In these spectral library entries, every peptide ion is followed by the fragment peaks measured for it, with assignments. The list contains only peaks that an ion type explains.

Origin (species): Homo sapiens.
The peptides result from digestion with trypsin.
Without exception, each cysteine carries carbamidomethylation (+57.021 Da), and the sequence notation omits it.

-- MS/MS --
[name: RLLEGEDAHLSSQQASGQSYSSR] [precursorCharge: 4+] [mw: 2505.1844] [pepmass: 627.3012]
ProductMz	norm. int.	assignment
479.572	16	b_13^3
511.261	19	b_9^2
599.275	100	y_5
611.312	25	b_11^2
654.833	46	b_12^2
727.338	20	y_6
767.325	16	y_7-NH3
782.888	35	b_14^2
784.356	88	y_7
813.406	37	b_7
853.364	27	y_8-H2O
871.388	99	y_8
884.445	21	b_8
942.431	22	y_9
1134.591	65	b_10
1290.645	53	b_12-H2O
1308.664	92	b_12
1418.683	100	b_13-H2O
1436.710	48	b_13
1635.796	30	b_15
Confidence in the match: almost certain

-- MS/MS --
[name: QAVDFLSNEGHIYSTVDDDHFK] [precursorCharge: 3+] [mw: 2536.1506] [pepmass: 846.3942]
ProductMz	norm. int.	assignment
299.171	20	b_3
396.188	17	b_4-H2O
397.173	34	b_4-NH3
431.239	6	y_3
544.242	38	b_5-NH3
590.773	10	b_11-H2O^2
599.777	8	b_11^2
656.339	7	b_6-H2O
657.327	7	b_6-NH3
744.364	10	b_7-NH3
767.362	10	y_13^2
776.325	19	y_6
875.380	6	y_7
976.443	7	y_8
986.460	8	b_9-H2O
988.957	27	y_17^2
1062.479	63	y_18^2
1110.999	18	y_19-H2O^2
1120.003	73	y_19^2
1180.542	26	b_11-H2O
1226.531	37	y_10
1293.620	17	b_12-H2O
1476.666	9	y_12
1662.742	13	y_14
1776.793	15	y_15
1863.813	68	y_16
2220.976	18	y_19-H2O
2238.988	80	y_19
2338.065	100	y_20
2537.147	27	precursor
Confidence in the match: almost certain

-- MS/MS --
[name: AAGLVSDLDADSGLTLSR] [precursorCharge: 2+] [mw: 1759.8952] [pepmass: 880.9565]
ProductMz	norm. int.	assignment
285.194	27	a_4
313.187	24	b_4
412.257	50	b_5
476.286	27	y_4
614.319	21	b_7
646.393	13	y_6
709.386	14	b_8-H2O
733.428	24	y_7
848.452	25	y_8
871.947	14	precursor-H2O^2
919.479	16	y_9
1034.508	17	y_10
1147.601	31	y_11
1262.618	34	y_12
1349.660	100	y_13
1448.718	23	y_14
1618.836	21	y_16
Confidence in the match: almost certain